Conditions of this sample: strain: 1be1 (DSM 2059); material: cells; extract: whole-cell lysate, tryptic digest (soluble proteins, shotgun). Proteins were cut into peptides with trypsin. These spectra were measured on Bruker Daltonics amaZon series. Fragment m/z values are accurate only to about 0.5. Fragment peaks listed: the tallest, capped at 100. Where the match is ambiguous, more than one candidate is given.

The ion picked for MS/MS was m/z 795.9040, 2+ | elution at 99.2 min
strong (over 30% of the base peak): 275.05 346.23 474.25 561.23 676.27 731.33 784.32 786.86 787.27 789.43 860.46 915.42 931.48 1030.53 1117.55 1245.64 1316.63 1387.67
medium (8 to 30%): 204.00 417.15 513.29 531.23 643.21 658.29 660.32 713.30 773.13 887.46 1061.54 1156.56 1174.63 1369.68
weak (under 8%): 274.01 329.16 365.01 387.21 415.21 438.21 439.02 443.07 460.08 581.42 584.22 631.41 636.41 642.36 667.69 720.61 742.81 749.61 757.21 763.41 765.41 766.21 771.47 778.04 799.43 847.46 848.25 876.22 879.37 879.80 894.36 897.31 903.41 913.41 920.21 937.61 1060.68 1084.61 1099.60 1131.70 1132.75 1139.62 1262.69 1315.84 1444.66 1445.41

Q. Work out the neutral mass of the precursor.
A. 1589.793 Da = 2 × (m/z − 1.00728).

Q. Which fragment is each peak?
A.
  204.00 y2 +GK
  275.05 y3 +A
  346.23 y4 +A
  417.15 y5 +A
  474.25 y6 +G
  561.23 y7 +S
  676.27 y8 +D
  789.43 y9 +I
  860.46 y10 +A
  931.48 y11 +A
  1131.70 y13 +AE
  1262.69 y14 +M
  460.08 b5
  531.23 b6 +A
  660.32 b7 +E
  731.33 b8 +A
  915.42 b10 +AI
  1030.53 b11 +D
  1117.55 b12 +S
  1174.63 b13 +G
  1245.64 b14 +A
  1316.63 b15 +A
  1387.67 b16 +A
  1444.66 b17 +G
  771.47 y9-H2O
  913.41 y11-H2O
  513.29 b6-H2O
  642.36 b7-H2O
  713.30 b8-H2O
  784.32 b9-H2O
  1099.60 b12-H2O
  1156.56 b13-H2O
  1369.68 b16-H2O
  887.46 a10
  658.29 y8-H2O or y15-H2O^2
  786.86 p-H2O^2

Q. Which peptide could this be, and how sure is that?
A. SGIAMAEAAIDSGAAAGK
Confidence: 99%

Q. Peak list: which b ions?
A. b5, b6, b7, b8, b10, b11, b12, b13, b14, b15, b16 and b17.

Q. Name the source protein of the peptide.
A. Anthranilate phosphoribosyltransferase (trpD, S7TBM8), residues 309 to 326.